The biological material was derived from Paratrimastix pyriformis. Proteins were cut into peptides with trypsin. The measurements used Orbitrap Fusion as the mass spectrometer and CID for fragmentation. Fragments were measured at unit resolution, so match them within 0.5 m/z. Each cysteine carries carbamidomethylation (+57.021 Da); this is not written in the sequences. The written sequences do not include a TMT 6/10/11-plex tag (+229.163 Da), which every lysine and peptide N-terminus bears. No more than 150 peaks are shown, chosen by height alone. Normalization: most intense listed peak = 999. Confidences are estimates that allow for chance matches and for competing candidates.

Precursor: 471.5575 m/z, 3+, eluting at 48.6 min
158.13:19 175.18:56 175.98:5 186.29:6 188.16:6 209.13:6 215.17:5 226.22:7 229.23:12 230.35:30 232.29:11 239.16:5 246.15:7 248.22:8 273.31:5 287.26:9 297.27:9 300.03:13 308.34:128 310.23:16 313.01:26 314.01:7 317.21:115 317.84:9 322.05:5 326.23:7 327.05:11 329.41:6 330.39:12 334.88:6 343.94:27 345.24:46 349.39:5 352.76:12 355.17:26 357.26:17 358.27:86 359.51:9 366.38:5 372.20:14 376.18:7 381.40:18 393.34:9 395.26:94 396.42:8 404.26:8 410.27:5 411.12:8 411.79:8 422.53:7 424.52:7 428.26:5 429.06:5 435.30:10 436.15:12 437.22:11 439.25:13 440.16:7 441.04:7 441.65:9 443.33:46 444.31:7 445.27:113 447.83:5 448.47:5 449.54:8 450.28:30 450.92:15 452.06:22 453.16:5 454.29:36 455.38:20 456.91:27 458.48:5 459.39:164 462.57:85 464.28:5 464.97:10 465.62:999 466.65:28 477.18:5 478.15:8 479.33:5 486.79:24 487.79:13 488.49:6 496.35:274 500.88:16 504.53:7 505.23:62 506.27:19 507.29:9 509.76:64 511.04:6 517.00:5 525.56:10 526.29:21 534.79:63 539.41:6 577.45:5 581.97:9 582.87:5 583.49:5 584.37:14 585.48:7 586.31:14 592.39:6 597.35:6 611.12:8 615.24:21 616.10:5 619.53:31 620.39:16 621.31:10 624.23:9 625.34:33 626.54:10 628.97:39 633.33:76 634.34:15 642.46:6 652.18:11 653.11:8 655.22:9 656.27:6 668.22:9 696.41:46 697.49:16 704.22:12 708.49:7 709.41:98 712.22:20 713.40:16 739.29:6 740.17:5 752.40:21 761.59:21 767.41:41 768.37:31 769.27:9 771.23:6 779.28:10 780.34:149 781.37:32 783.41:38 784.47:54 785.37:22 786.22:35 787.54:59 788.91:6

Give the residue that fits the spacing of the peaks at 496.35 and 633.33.
The gap equals 136.98 and corresponds to histidine (H), which has a residue mass of 137.06.

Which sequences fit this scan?
- DCFGAHTYGR (99%)

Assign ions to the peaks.
y1 175.18, y3 395.26, y4 496.35, y5 633.33, y9^2 534.79, b1 345.24, b2 505.23, b4 709.41, b5 780.34, b6^2 459.39, b7^2 509.76, y5-H2O^2 308.34, a1 or y5^2 317.21, precursor-H2O^3 465.62, y3 isotope 396.42, b2 isotope 506.27, y5 isotope 634.34, b5 isotope 781.37

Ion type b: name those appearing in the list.
b1, b2, b4, b5, b6 and b7.

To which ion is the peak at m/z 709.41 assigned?
The signal at m/z 709.41 corresponds to b4, namely the first 4 residues (DCFG), charge 1+.

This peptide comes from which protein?
6-phosphogluconate dehydrogenase, decarboxylating (PAPYR_3116, A0ABQ8UR16), residues 624 to 633.